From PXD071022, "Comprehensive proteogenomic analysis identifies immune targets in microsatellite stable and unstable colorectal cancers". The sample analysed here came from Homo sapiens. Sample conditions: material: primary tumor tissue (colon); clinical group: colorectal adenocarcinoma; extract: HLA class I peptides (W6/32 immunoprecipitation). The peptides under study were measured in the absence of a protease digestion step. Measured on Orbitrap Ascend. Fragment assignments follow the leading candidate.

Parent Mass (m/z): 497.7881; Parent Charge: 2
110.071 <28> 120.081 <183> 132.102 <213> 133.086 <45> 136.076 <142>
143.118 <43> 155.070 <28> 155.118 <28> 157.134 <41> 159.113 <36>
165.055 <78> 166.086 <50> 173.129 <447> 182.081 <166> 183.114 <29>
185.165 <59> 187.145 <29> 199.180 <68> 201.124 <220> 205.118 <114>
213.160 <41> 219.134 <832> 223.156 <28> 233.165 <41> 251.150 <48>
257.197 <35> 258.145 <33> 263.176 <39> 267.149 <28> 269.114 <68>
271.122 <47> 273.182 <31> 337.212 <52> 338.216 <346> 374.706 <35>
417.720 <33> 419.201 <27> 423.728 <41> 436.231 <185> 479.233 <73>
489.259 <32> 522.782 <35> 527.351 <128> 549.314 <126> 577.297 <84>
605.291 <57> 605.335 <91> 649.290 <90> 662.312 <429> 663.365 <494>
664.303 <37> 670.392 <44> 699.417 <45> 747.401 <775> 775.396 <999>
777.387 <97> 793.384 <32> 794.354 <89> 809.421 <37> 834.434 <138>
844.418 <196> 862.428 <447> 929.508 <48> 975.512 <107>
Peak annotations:
y1 132.10
y2 219.13
b2 251.15
b4 436.23
b5 549.31
y2-H2O 201.12
b4-NH3 419.20
b8-NH3^2 423.73
a2 223.16
imm(H) 110.07
Proposed sequence: HLNALNISL
Confidence: 99%
Runners-up: nothing close
Modified residues: none; Formula: C44H75N13O13; Calculated mass: 993.5607 Da; Error: +0.9 ppm; Matched intensity: 20%; Order not shown by the fragments: H1-L2, N3-A4, N6-I7